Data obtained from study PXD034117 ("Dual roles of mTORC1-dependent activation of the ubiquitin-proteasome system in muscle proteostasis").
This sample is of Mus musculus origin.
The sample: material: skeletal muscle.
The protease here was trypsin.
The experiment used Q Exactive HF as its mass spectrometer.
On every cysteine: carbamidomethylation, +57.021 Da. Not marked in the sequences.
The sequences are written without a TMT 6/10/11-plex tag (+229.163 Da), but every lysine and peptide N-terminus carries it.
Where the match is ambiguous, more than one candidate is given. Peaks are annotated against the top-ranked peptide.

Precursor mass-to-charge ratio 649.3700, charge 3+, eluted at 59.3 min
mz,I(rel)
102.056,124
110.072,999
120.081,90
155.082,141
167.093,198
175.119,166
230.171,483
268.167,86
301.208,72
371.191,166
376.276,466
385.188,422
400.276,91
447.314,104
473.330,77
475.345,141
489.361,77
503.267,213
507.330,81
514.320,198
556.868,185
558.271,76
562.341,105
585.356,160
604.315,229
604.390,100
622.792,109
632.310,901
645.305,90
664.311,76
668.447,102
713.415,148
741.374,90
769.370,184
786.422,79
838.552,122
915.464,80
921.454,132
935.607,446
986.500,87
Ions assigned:
- 175.119: y1 +R
- 668.447: y6
- 838.552: y8 +GL
- 935.607: y9 +P
- 503.267: b3 +GSE
- 632.310: b4 +E
- 769.370: b5 +H
- 385.188: b5²⁺
- 713.415: y13-H2O²⁺
- 604.315: a4
- 741.374: a5
- 155.082: internal-PG
- 268.167: internal-PGL
- 102.056: Imm-E
- 110.072: Imm-H
- 230.171: intact tag
Peptide call: GSEEHLEPGLGPIIIR, high
Modifications: only the fixed ones; Molecular formula: C84[13C]4H145N22[15N]O26; Theoretical neutral mass: 1945.0836 Da; Mass error: +2.4 ppm; Cleavages seen: 7 of 15; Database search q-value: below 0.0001; Protein match: Ankyrin repeat and SOCS box protein 10 (Asb10, Q91ZT7); Neutral mass: 1945.088 Da; Order not fixed by the main ion series: G1-E3, L6-E7, G9-L10, G11-I15